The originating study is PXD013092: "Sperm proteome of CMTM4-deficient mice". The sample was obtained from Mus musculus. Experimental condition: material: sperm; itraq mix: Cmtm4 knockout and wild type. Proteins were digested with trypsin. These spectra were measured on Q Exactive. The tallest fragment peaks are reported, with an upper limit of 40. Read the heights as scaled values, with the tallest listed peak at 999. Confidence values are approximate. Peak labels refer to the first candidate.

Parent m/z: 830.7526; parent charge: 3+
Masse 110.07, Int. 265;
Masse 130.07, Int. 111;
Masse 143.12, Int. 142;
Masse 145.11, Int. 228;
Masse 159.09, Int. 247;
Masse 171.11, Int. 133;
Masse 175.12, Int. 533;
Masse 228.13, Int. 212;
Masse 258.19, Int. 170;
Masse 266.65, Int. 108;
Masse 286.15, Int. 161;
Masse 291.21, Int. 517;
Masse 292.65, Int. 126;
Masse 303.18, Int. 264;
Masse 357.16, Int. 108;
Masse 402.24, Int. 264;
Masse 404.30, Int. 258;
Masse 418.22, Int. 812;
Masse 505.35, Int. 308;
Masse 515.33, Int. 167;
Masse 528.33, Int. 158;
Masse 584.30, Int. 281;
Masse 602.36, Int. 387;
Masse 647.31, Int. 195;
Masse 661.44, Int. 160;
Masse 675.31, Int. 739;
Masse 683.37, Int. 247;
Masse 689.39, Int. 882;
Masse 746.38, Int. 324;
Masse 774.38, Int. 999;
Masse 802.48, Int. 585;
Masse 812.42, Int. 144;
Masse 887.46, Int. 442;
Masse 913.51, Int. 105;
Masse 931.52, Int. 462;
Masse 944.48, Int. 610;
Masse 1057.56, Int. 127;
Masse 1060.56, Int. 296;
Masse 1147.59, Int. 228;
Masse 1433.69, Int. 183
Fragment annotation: 175.12: y1 +R, 303.18: y2 +Q, 402.24: y3 +V, 515.33: y4 +L, 602.36: y5 +S, 689.39: y6 +S, 802.48: y7 +L, 931.52: y8 +E, 1060.56: y9 +E, 1147.59: y10 +S, 1433.69: y13 +GDN, 258.19: b1 +[+144.1021]-L, 418.22: b2 +C[+57.0215], 675.31: b4 +PC[+57.0215], 774.38: b5 +V, 887.46: b6 +L, 944.48: b7 +G, 1057.56: b8 +L, 286.15: y2-NH3, 913.51: y8-H2O, 647.31: a4, 746.38: a5, 143.12: int LG-CO, 171.11: int LG, 228.13: int VQ, 357.16: int PC[+57.0215]V, 145.11: cleaved tag
Peptide call: [+144.1021]-LC[+57.0215]PC[+57.0215]VLGLGDNSEELSSLVQR
Match probability: 99%
PTMs: an iTRAQ 4-plex tag on the N-terminus, carbamidomethylation on C2 and carbamidomethylation on C4; Chemical formula: C101[13C]3H176N29[15N]O36S2; Explained intensity: 77%; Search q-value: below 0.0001; Protein match: Phospholipase B1, membrane-associated (Plb1, Q3TTY0); Position in protein: 584-604; Protein's organism: Mus musculus